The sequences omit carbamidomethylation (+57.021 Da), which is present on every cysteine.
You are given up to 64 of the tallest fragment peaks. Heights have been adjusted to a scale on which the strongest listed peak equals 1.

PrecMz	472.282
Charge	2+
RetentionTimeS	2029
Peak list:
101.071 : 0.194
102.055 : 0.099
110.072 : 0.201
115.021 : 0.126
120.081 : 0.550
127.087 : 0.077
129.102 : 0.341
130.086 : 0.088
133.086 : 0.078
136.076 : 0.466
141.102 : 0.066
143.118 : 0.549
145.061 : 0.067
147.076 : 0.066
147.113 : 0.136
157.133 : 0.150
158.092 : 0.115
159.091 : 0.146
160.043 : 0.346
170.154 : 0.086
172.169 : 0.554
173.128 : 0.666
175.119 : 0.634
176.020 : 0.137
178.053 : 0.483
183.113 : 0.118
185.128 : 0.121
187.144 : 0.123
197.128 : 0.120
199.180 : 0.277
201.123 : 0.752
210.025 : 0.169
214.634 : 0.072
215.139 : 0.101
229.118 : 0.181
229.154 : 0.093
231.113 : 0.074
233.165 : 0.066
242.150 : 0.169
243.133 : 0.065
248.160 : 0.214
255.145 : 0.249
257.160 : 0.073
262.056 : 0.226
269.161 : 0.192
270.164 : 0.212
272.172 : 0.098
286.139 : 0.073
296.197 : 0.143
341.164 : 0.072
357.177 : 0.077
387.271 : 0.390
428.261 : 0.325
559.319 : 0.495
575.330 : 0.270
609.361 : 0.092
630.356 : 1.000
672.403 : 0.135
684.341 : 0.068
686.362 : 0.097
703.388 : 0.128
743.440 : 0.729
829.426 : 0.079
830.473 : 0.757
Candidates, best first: {"ISIAGDLVR": 0.99}
Mods: none
Share of listed intensity explained: 41%
Bond coverage: 6 of 8
Order not shown by the fragments: G5-D6, L7-V8
Peak labels:
158.092: y1-17
173.128: a2
175.119: y1
183.113: b2-18
201.123: b2
242.150: int. IAG
257.160: y2-17
286.139: int. GDL
296.197: b3-18
357.177: int. IAGD
387.271: y3
559.319: y5
630.356: y6
743.440: y7
830.473: y8

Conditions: Sample organism: Macrostomum lignano. The study identifies the proteins behind temporary adhesion in the flatworm Macrostomum lignano. Adhesive footprints from intact and tail-amputated worms, deglycosylated tail tissue, and lectin PNA pull-downs with blocked-lectin controls were analysed by LC-MS/MS after digestion with different proteases. The protease used was trypsin. Acquisition: HCD on Q Exactive.